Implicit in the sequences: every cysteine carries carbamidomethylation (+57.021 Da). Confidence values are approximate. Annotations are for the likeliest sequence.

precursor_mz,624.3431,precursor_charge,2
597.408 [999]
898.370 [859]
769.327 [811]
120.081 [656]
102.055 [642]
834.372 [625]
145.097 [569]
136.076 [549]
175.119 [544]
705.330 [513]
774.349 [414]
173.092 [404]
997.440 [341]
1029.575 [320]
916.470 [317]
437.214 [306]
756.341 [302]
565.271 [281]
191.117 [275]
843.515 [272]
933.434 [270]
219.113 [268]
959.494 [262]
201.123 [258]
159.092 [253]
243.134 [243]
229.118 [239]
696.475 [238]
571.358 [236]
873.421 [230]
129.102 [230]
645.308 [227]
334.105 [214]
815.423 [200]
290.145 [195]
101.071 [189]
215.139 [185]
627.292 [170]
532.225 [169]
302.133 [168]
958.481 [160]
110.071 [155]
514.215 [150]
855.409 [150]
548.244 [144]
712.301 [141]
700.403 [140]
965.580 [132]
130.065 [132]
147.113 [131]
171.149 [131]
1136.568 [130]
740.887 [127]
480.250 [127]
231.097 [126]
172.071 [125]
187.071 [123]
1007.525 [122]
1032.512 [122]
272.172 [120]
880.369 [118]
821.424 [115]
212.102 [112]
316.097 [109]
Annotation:
  175.119 y1
  597.408 y5
  696.475 y6
  843.515 y7
  1029.575 y9
  219.113 b2
  965.580 y9-CH4SO
  191.117 a2
  316.097 int. GEM(ox)-H2O
  334.105 int. GEM(ox)
  102.055 E immonium
  120.081 F immonium
Ranking:
1. FAGEM(ox)VPVIIR	0.99
Explained intensity: 27%; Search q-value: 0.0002
Likely interfering peptide: TAETELEVVEGM(ox)QFDR [z=3] - b2 173.092, y2 290.145, b3 302.133, y3 437.214, b5 532.225, y4 565.271, b6 645.308, y6 769.327, b7 774.349, b8 873.421, y7 898.370, y8 997.440

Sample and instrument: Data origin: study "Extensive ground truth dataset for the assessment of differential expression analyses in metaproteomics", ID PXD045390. The sample was digested using trypsin. Mass spectrometer: Orbitrap Exploris 480. Fragmentation method: HCD.